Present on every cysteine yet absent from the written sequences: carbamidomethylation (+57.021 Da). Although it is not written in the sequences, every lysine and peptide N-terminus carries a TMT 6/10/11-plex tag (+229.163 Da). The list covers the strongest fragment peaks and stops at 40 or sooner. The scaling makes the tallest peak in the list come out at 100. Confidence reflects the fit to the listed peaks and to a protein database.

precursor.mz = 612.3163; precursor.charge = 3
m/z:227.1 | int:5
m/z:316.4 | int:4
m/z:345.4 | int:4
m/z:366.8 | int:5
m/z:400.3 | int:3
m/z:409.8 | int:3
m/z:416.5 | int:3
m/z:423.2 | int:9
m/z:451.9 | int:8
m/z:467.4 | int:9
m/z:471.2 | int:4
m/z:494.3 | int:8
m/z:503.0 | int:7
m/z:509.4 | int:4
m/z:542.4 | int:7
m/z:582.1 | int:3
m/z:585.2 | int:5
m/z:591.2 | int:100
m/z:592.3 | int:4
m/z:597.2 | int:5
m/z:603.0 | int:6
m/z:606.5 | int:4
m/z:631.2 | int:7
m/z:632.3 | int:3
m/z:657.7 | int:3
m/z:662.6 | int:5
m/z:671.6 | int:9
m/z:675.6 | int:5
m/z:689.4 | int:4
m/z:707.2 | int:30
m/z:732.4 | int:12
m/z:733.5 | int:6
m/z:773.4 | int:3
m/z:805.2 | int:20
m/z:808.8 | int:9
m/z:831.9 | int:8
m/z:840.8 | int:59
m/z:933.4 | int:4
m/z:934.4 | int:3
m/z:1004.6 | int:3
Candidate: VAAAM[Oxidation]EDAVTHAPVAH
Certainty: firm, 99%
Modifications: oxidation on M5 | Monoisotopic mass: 1833.9246 Da | Error: +1.3 ppm | Share of listed intensity explained: 56% | Cleavages seen: 12 of 15 | From protein: Aspartate aminotransferase (PAPYR_930, A0ABQ8UXL7) | Location: 401-416 | Protein's organism: Paratrimastix pyriformis | Neutral mass: 1833.927 Da
Peak labels:
- 227.1: y2
- 316.4: y6++
- 366.8: y7++
- 400.3: b2
- 416.5: y8++
- 423.2: y4
- 451.9: y9++
- 467.4: b7++
- 494.3: y5
- 509.4: y10++
- 542.4: b4
- 603.0: b10++
- 631.2: y6
- 632.3: y6 iso1
- 671.6: b11++
- 689.4: b5
- 707.2: b12++
- 732.4: y7
- 733.5: y7 iso1
- 805.2: b14++
- 840.8: b15++
- 933.4: b7
- 1004.6: b8

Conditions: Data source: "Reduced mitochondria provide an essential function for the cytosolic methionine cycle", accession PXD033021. Sample from Paratrimastix pyriformis. Experimental condition: material: cells; tmt channels: differential centrifugation subcellular fractions (LOPIT). The sample was digested using trypsin. Mass spectrometer Orbitrap Fusion, fragmentation CID. Low-resolution MS/MS; allow 0.5 m/z on fragment masses.